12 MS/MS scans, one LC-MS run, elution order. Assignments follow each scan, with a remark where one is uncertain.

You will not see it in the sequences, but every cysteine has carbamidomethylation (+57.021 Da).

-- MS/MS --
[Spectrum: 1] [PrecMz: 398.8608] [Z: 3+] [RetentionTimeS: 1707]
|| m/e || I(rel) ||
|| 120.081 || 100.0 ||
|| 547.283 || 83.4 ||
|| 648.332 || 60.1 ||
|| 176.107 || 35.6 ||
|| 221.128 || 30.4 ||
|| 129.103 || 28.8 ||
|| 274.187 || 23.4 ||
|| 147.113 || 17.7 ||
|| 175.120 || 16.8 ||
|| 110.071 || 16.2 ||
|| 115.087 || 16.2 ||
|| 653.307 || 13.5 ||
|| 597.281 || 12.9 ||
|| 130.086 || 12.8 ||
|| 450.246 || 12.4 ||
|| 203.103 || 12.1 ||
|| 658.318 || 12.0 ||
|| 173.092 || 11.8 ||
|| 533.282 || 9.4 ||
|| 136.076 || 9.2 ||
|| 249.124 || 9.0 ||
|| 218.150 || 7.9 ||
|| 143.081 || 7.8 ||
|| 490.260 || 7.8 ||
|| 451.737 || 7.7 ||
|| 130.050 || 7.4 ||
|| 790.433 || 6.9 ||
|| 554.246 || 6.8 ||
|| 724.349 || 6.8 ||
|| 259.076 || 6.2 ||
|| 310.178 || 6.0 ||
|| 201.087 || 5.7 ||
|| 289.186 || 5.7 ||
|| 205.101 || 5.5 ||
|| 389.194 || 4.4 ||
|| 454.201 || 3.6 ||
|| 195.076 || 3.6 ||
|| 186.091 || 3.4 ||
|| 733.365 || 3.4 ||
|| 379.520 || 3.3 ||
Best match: [+42.0106]-SM[+15.9949]QHHNLAAK
Confidence in the match: 0.90
What each peak is: 110.071 (immonium H); 129.103 (y1-H2O); 130.050 (b1); 130.086 (y1-NH3); 147.113 (y1); 218.150 (y2); 259.076 (b2-H2O); 289.186 (y3); 790.433 (y7)

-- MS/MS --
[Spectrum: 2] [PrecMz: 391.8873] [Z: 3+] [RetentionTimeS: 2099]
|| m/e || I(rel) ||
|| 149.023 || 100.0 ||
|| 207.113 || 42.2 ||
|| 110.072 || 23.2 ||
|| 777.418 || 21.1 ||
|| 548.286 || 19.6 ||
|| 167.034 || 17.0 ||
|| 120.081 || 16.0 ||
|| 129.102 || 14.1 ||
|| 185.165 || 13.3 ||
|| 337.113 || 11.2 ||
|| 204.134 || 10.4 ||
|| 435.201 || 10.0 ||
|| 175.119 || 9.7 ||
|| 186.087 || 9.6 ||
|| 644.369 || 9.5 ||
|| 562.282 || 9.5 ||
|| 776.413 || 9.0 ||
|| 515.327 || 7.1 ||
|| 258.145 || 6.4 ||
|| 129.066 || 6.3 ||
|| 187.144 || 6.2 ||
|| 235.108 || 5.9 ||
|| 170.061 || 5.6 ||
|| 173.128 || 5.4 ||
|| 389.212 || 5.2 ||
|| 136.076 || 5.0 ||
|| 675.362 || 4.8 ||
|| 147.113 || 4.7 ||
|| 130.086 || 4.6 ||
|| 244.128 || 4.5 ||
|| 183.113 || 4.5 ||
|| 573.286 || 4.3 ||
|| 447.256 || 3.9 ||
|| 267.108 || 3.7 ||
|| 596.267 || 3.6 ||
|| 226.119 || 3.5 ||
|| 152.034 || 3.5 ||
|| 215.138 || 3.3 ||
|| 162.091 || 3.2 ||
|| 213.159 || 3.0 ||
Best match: GQVITIDKDGK
Confidence in the match: 0.90
What each peak is: 129.102 (y1-H2O); 130.086 (y1-NH3); 147.113 (y1); 186.087 (b2); 204.134 (y2); 447.256 (y4); 562.282 (y5); 675.362 (y6); 776.413 (y7)

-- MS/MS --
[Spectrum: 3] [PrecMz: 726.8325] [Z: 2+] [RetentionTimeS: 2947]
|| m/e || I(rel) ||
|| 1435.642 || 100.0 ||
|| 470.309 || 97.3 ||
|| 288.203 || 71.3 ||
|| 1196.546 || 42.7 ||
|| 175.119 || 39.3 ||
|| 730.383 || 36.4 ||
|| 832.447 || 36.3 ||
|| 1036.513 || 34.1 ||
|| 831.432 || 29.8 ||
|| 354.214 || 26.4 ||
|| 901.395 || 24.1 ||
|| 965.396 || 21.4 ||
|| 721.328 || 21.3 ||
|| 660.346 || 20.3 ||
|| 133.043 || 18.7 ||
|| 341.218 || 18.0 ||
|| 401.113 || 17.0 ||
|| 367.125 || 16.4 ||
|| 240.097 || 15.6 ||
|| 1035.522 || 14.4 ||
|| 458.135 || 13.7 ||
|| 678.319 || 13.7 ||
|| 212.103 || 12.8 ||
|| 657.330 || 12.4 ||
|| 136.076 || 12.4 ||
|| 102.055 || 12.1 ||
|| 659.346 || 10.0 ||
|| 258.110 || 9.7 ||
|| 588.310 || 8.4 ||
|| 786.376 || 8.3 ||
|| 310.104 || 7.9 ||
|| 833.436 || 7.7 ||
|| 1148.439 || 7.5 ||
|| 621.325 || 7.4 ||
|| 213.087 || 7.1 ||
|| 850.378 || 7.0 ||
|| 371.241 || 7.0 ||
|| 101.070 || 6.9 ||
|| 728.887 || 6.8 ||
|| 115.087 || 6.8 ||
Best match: QECGFTAANADLR
Confidence in the match: 0.99
What each peak is: 101.070 (a1); 102.055 (immonium E); 133.043 (immonium C(cam)); 175.119 (y1); 240.097 (b2-H2O); 258.110 (b2); 288.203 (y2); 401.113 (b3-NH3); 458.135 (b4-NH3); 588.310 (y5); 659.346 (y6); 730.383 (y7); 831.432 (y8); 1035.522 (y10); 1148.439 (b11-NH3)

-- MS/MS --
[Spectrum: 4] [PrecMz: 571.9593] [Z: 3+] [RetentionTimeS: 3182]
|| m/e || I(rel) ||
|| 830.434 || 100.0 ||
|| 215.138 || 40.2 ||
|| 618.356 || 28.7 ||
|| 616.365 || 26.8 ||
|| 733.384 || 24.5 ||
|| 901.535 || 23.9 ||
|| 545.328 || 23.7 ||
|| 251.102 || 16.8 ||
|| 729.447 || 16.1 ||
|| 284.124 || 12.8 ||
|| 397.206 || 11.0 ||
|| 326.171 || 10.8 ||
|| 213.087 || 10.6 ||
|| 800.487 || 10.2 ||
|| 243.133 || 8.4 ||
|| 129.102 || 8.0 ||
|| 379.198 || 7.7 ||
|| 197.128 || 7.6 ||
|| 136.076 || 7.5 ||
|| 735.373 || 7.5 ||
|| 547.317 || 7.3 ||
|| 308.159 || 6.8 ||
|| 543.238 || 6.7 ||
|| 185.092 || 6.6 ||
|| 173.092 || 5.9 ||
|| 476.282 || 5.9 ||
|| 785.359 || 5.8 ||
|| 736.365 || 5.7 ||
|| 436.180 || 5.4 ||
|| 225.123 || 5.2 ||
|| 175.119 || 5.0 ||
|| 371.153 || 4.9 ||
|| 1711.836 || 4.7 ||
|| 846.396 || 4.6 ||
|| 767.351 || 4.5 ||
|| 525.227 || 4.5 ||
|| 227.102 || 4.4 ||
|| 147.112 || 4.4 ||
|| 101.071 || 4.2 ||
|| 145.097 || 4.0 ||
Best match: ELPEGSTAVPDAATTVR
Confidence in the match: 0.99
What each peak is: 145.097 (internal TA-CO); 173.092 (internal TA); 175.119 (y1); 185.092 (internal PD-CO); 197.128 (internal VP); 213.087 (internal PD); 215.138 (a2); 225.123 (b2-H2O); 227.102 (internal PE); 243.133 (b2); 284.124 (internal PEG); 371.153 (internal PEGS); 397.206 (internal LPEG); 476.282 (y4); 543.238 (internal PEGSTA); 547.317 (y5); 618.356 (y6); 733.384 (y7); 736.365 (y15++); 767.351 (b8-H2O); 785.359 (b8); 830.434 (y8)
Probably mixed in: EITALAPSTIK [z=2] - 147.112 (y1); 545.328 (y5); 616.365 (y6); 729.447 (y7); 800.487 (y8); 901.535 (y9)

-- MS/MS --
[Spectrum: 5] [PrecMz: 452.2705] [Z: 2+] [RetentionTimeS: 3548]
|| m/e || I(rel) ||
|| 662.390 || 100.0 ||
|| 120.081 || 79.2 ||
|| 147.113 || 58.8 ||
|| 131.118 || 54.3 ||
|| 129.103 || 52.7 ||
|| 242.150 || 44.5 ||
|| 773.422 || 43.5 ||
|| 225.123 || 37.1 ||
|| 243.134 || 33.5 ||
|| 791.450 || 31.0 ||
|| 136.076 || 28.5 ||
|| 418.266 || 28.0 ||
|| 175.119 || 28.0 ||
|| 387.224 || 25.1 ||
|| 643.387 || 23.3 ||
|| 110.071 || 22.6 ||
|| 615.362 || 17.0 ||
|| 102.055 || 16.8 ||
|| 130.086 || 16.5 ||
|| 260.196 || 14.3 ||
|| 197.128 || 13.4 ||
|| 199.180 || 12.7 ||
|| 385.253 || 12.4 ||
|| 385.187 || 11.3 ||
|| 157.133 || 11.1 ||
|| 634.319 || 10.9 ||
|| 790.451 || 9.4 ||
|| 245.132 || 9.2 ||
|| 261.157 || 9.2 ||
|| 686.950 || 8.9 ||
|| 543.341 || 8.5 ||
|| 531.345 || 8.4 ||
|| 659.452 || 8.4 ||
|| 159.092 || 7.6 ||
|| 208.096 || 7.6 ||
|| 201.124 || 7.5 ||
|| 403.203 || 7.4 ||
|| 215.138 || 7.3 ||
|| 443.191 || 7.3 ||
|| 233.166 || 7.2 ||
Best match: LQMLSALK
Confidence in the match: 0.99
What each peak is: 129.103 (y1-H2O); 130.086 (y1-NH3); 147.113 (y1); 201.124 (y4-NH3++); 225.123 (b2-NH3); 242.150 (b2); 260.196 (y2); 403.203 (internal MLSA); 418.266 (y4); 531.345 (y5); 662.390 (y6); 773.422 (y7-NH3); 790.451 (y7)

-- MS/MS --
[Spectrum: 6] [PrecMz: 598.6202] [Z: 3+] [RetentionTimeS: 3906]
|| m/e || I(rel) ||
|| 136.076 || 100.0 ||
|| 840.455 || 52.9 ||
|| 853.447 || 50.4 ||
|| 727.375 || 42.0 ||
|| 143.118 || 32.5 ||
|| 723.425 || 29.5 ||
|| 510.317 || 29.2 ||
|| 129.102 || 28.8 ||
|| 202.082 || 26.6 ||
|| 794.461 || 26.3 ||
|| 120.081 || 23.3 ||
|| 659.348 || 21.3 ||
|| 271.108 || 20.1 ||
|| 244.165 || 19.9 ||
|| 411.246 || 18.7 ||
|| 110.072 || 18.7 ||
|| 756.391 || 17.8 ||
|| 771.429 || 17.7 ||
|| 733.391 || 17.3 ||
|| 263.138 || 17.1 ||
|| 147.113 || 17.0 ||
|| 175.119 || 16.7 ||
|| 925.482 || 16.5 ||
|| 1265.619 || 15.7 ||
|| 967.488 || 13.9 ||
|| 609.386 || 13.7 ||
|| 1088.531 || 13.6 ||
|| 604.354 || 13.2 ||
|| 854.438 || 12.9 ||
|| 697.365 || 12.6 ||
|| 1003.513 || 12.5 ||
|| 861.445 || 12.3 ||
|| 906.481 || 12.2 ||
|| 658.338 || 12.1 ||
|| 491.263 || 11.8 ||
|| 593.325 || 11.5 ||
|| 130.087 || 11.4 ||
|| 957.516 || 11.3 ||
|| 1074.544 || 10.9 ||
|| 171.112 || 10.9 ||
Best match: SNYFQHVQMGIMNPK
Confidence in the match: 0.90
What each peak is: 110.072 (immonium H); 120.081 (immonium F); 129.102 (y1-H2O); 130.087 (y1-NH3); 136.076 (immonium Y); 147.113 (y1); 202.082 (b2); 244.165 (y2); 659.348 (y6); 1265.619 (y11-NH3)

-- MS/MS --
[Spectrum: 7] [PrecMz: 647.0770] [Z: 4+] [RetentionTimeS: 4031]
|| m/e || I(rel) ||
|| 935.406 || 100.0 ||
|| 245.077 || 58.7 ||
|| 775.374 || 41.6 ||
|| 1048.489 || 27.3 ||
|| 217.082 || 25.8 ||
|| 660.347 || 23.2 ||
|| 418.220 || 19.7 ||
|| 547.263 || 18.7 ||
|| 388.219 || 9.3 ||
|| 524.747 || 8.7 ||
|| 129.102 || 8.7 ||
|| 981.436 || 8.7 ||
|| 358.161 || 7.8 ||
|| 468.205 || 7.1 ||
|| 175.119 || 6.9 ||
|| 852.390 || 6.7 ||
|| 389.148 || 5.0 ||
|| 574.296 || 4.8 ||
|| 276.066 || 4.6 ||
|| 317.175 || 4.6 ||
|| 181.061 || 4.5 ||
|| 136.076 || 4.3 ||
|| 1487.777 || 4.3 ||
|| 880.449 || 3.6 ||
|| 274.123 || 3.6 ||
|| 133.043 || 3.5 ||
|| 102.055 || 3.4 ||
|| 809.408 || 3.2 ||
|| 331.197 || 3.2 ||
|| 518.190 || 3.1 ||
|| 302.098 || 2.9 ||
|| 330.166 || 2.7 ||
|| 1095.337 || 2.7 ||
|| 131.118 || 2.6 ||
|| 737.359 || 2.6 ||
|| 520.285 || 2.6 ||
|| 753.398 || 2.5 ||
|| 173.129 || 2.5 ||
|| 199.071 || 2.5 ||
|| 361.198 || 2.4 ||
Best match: DVKPDKVPNPSGLGTVEDYWGPSK
Confidence in the match: 0.90
What each peak is: 102.055 (immonium E); 129.102 (y1-H2O); 136.076 (immonium Y); 331.197 (y3); 388.219 (y4); 574.296 (y5); 737.359 (y6); 753.398 (b15++); 852.390 (y7); 981.436 (y8); 1487.777 (b15-H2O)
Probably mixed in: DEICDIEGWR [z=2] - 175.119 (y1); 245.077 (b2); 358.161 (b3); 361.198 (y2); 418.220 (y3); 518.190 (b4); 547.263 (y4); 660.347 (y5); 775.374 (y6); 935.406 (y7); 1048.489 (y8)

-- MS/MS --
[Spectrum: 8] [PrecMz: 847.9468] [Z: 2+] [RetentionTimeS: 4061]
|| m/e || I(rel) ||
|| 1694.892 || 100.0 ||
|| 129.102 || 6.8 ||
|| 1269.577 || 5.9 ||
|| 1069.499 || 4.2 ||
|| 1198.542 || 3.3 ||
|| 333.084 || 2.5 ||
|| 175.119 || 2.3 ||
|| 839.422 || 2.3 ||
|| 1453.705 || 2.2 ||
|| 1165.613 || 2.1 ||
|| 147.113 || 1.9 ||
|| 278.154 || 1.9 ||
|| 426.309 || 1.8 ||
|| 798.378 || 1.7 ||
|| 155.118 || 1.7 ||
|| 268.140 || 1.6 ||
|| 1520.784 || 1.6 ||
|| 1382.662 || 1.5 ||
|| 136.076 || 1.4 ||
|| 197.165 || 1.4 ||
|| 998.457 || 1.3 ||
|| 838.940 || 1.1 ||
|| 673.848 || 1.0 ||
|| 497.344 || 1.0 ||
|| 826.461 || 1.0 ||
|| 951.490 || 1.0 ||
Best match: KLALAEAEATYNAAMK
Confidence in the match: 0.99
What each peak is: 129.102 (y1-H2O); 136.076 (immonium Y); 147.113 (y1); 278.154 (y2); 426.309 (b4); 497.344 (b5); 673.848 (b13++); 798.378 (y7); 826.461 (b8); 838.940 (prec-H2O++); 839.422 (prec-NH3++); 998.457 (y9); 1069.499 (y10); 1198.542 (y11); 1269.577 (y12); 1382.662 (y13); 1453.705 (y14)

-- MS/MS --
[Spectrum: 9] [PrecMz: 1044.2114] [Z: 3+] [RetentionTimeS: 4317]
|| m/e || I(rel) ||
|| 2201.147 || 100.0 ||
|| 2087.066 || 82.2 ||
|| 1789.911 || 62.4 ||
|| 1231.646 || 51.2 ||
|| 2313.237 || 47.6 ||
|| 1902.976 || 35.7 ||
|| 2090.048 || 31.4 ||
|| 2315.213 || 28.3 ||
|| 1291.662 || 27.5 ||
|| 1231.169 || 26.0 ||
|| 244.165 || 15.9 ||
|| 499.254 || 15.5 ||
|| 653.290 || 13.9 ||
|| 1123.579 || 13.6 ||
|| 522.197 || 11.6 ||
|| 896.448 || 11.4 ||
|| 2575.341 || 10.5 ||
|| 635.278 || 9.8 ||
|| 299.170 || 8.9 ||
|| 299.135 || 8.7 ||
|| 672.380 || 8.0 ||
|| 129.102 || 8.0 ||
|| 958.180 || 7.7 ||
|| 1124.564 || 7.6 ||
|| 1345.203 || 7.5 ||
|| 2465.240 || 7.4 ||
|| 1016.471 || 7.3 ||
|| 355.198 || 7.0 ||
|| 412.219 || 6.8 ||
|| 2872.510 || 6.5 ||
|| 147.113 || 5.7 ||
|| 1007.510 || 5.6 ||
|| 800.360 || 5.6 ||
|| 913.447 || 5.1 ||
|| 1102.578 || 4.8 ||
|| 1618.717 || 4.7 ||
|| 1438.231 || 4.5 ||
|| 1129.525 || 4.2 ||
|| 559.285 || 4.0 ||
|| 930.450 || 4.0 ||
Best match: GSNPSNLFIIGQLPSEGKPAPGNQGPSIEPK
Confidence in the match: 0.90
What each peak is: 129.102 (y1-H2O); 147.113 (y1); 244.165 (y2); 299.135 (internal SNP); 299.170 (internal IGQ); 355.198 (y3-H2O); 412.219 (internal PSNL); 499.254 (internal PSEGK); 559.285 (internal PSNLF); 653.290 (b7-NH3); 800.360 (b8-NH3); 913.447 (b9-NH3); 930.450 (b9); 958.180 (y28+++); 1007.510 (y20-NH3++); 1123.579 (y11); 1231.169 (y24++); 1291.662 (y13); 1789.911 (y18); 1902.976 (y19); 2087.066 (b21-H2O); 2201.147 (y22); 2872.510 (y28)

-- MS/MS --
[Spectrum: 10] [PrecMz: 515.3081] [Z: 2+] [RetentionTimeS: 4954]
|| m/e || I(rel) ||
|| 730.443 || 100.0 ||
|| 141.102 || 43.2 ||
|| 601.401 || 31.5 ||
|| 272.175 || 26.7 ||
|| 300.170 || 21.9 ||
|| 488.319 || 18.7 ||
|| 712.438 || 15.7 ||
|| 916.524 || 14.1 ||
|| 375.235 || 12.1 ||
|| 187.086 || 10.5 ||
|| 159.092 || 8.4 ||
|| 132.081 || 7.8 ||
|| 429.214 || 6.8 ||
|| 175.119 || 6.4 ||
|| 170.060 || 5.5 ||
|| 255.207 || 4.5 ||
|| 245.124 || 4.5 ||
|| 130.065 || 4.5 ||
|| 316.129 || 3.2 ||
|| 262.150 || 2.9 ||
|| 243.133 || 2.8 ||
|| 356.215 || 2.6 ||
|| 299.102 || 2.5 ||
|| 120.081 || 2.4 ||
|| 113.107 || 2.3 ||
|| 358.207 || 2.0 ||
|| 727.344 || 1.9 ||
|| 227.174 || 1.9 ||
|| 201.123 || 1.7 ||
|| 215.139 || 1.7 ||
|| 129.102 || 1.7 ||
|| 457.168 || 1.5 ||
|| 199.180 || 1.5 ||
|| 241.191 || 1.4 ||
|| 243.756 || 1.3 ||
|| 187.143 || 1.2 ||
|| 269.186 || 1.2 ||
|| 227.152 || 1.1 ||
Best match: LWELLLSR
Confidence in the match: 0.99
What each peak is: 159.092 (immonium W); 175.119 (y1); 199.180 (internal LL-CO); 201.123 (internal LS); 215.139 (internal EL-CO); 227.174 (internal LL); 243.133 (internal EL); 245.124 (y2-NH3); 262.150 (y2); 272.175 (a2); 300.170 (b2); 316.129 (internal WE); 356.215 (internal ELL); 358.207 (y3-NH3); 375.235 (y3); 429.214 (b3); 488.319 (y4); 601.401 (y5); 712.438 (y6-H2O); 730.443 (y6); 916.524 (y7)

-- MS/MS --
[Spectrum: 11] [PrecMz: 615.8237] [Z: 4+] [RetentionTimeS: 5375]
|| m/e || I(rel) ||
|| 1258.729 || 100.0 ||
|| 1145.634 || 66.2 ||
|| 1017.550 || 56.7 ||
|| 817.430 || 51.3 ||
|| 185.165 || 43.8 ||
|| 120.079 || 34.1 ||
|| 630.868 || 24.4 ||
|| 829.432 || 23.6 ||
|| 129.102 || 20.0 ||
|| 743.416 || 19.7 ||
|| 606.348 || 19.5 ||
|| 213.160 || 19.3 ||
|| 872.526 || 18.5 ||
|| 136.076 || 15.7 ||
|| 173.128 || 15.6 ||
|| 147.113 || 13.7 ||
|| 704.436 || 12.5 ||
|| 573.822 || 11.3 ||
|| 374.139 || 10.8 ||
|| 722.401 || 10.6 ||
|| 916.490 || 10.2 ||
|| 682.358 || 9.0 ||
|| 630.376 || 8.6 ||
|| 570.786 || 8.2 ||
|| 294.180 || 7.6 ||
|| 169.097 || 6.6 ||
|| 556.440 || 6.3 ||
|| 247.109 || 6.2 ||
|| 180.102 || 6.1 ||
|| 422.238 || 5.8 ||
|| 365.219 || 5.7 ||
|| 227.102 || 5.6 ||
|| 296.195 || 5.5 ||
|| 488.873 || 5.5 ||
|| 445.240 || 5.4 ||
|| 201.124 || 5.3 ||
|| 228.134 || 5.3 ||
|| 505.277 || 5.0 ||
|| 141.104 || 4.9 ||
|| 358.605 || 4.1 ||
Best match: NKKPHLNVVDLPEM[+15.9949]FLM[+15.9949]GAFK
Confidence in the match: 0.90
What each peak is: 120.079 (immonium F); 129.102 (y1-H2O); 147.113 (y1); 294.180 (y2); 365.219 (y3); 374.139 (internal PEM[+15.9949]); 422.238 (y4); 505.277 (y5-CH4SO); 682.358 (y6); 829.432 (y7); 1145.634 (b10); 1258.729 (b11)

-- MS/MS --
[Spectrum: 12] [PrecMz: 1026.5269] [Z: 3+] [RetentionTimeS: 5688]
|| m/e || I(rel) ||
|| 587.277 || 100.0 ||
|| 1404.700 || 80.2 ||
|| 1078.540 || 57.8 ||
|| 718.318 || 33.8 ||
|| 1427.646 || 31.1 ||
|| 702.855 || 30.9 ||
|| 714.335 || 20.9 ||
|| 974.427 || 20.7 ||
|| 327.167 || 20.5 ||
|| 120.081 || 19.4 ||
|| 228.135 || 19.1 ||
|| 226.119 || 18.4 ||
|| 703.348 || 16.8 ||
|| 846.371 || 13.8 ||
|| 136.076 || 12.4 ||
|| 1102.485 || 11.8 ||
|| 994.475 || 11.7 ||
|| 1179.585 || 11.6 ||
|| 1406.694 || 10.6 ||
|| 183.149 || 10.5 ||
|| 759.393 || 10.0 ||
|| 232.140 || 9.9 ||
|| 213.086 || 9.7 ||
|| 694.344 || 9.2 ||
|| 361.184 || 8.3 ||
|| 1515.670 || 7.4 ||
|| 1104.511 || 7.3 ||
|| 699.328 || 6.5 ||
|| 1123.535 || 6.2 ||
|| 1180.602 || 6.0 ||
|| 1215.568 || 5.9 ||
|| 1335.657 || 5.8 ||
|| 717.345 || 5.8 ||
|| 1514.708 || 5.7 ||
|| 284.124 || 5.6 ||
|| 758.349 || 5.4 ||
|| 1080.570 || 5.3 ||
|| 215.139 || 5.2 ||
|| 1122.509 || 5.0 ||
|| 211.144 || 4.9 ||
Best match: ATELTNSLFDQINILPQTPETSEFLQK
Confidence in the match: 0.60
What each peak is: 120.081 (immonium F); 284.124 (b3-H2O); 327.167 (internal PQT); 694.344 (y12-NH3++); 699.328 (b7-H2O); 702.855 (y12++); 717.345 (b7); 759.393 (y13++); 1078.540 (y9); 1179.585 (y10); 1404.700 (y12)

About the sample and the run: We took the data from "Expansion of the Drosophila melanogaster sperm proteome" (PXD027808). The sample was taken from Drosophila melanogaster. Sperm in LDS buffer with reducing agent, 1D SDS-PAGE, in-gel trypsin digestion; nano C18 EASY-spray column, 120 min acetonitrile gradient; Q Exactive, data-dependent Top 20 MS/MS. Conditions of this sample: strain: w1118; material: sperm from seminal vesicles; time: 7 days old; medium: cornmeal medium. For digestion, trypsin was used. Mass spectrometer used: Q Exactive.